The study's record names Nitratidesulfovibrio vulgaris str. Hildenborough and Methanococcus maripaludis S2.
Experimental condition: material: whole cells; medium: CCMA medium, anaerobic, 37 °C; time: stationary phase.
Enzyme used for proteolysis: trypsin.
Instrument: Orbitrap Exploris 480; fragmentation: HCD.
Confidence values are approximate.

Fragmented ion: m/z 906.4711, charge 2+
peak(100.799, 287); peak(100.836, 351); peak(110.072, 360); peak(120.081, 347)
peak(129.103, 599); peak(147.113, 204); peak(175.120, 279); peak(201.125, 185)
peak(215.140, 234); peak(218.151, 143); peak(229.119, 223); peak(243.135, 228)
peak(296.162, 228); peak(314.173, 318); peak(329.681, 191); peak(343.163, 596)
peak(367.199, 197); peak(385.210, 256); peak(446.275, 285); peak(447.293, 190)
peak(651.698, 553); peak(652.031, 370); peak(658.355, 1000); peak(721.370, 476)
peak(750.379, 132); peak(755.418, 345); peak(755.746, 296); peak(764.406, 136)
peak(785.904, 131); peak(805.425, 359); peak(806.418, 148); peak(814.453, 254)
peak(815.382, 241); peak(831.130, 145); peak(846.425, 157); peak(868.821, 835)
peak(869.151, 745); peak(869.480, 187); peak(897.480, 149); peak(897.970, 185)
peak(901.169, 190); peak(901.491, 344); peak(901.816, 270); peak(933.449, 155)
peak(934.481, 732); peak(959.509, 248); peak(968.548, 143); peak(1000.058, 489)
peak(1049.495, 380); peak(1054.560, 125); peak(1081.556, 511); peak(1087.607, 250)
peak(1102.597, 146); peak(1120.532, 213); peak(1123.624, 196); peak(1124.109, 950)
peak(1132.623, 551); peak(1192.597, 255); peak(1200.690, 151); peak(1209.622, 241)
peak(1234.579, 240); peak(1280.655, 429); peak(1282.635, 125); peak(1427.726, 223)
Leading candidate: ELAAFAQFGSDLDKATK - 98%
Modified residues: none
Calculated monoisotopic mass: 1810.9101 Da
Mass error: +9.7 ppm
Backbone bonds with an ion: 9 of 16
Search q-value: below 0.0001
Protein's organism: Nitratidesulfovibrio vulgaris
Residues the ladder does not order: E1-L2, G9-D13, K14-T16
Labelled peaks: 147.113 y1; 447.293 y4; 934.481 y9; 1081.556 y10; 1209.622 y11; 1280.655 y12; 1427.726 y13; 243.135 b2; 314.173 b3; 385.210 b4; 129.103 y1-H2O; 1192.597 y11-NH3; 296.162 b3-H2O; 367.199 b4-H2O; 215.140 a2; 120.081 F immonium